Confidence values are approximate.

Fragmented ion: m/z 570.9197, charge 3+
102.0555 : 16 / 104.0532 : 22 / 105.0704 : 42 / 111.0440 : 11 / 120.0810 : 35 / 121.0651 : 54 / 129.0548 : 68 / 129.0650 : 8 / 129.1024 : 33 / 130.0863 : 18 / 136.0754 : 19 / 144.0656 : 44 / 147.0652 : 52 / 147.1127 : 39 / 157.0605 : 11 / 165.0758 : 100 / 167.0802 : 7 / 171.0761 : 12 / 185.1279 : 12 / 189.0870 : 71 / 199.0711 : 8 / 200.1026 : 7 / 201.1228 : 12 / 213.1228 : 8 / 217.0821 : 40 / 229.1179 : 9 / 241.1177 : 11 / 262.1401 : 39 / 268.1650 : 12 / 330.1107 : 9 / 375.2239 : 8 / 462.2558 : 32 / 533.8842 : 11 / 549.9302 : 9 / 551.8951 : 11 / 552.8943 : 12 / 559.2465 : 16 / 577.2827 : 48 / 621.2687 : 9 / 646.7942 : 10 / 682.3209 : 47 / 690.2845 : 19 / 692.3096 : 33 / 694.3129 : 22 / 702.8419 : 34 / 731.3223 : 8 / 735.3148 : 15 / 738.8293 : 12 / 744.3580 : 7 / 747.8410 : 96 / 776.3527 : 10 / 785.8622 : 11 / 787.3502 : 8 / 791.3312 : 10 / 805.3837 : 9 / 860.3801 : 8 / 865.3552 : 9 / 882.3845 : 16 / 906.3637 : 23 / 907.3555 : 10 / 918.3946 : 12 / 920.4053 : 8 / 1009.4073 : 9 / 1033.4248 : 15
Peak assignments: 747.8410 y13(2+), 189.0870 a2, 577.2827 y5, 682.3209 y12(2+), 217.0821 b2, 147.1127 y1, 262.1401 y2, 692.3096 y6, 129.1024 y1-18, 462.2558 y4, 906.3637 b8, 104.0532 Imm-M, 130.0863 y1-17, 102.0555 Imm-E, 201.1228 int. SI, 738.8293 y13-18(2+), 791.3312 b7, 229.1179 int. DL, 330.1107 b3-18, 375.2239 y3, 199.0711 b2-18
Candidate: DTMARSEDLDN[Deamidated]SIDK (firm, 99%)
Theoretical neutral mass: 1709.7414 Da
Mass error: -2.4 ppm
Matched intensity: 43%
Bonds covered: 10 of 14
From protein: Structural maintenance of chromosomes protein 3 (SMC3, Q9UQE7)
Protein's organism: Homo sapiens
Precursor neutral mass: 1709.737 Da

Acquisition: The sample is from Homo sapiens. Sample conditions: material: colorectal tissue, microdissected cells (FFPE); clinical group: adenoma. enzyme=trypsin. For these spectra the fragmentation method was HCD.